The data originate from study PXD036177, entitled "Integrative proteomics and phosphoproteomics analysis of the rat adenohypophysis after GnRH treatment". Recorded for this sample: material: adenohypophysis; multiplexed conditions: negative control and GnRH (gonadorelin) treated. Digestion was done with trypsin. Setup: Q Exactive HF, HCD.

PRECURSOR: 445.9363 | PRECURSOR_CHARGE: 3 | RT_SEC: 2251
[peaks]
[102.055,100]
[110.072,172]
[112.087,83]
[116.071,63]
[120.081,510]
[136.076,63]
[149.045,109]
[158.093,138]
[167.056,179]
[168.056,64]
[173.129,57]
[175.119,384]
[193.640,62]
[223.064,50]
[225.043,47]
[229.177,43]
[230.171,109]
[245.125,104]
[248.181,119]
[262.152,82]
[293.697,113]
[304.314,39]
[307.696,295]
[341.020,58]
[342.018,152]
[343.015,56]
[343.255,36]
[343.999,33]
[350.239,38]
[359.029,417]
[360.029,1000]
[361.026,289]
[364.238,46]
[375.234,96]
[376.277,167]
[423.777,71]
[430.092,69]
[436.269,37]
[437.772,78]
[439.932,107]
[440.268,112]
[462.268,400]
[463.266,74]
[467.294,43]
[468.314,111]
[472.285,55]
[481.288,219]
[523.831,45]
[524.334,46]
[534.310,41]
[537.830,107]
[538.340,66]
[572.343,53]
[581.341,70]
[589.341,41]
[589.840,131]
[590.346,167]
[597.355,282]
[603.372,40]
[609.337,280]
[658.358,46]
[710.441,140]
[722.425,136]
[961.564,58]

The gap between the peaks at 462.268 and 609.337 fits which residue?
It works out to 147.069, which fits phenylalanine (F) (residue mass 147.068).

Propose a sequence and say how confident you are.
(tmt)-RVELFSLSR - confident, 99%

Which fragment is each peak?
175.119 y1, 262.152 y2, 375.234 y3, 462.268 y4, 609.337 y5, 722.425 y6, 193.640 b1(2+), 307.696 b3(2+), 364.238 b4(2+), 437.772 b5(2+), 961.564 b6, 481.288 b6(2+), 537.830 b7(2+), 581.341 b8(2+), 158.093 y1-NH3, 245.125 y2-NH3, 468.314 b2-NH3, 597.355 b3-NH3, 710.441 b4-NH3, 472.285 b6-H2O(2+), 572.343 b8-H2O(2+), 439.932 precursor-H2O(3+), 102.055 imm(E), 112.087 imm(R-NH3), 120.081 imm(F), 230.171 intact tag, 440.268 precursor-H2O(3+) M+1